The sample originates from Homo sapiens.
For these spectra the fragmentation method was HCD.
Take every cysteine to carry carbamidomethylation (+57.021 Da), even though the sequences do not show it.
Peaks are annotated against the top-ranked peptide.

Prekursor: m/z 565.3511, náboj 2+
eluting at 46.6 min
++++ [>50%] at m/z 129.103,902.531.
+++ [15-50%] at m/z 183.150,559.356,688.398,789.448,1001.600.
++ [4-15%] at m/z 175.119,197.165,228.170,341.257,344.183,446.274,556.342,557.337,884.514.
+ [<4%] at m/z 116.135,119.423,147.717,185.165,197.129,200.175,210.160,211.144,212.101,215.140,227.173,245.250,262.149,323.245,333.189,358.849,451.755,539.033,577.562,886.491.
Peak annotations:
y1 +R 175.12
y2 +S 262.15
y3 +A 333.19
y4 +I 446.27
y5 +I 559.36
y6 +E 688.40
y7 +T 789.45
y8 +L 902.53
y9 +V 1001.60
b2 +KV 228.17
b3 +L 341.26
y8-H2O 884.51
b2-H2O 210.16
b2-NH3 211.14
b3-H2O 323.25
a2 200.18
precursor-H2O++ 556.34
int(LT-H2O) 197.13
int(LT) 215.14
int(LTE) 344.18
What it could be: {"KVLTEIIASR": 0.99}
PTMs: none
Formula: C50H92N14O15
Monoisotopic mass: 1128.6867 Da
Mass error: +0.9 ppm
Backbone bonds with an ion: 9 of 9
Species: Homo sapiens
Observed mass: 1128.688 Da
Order taken from the database: none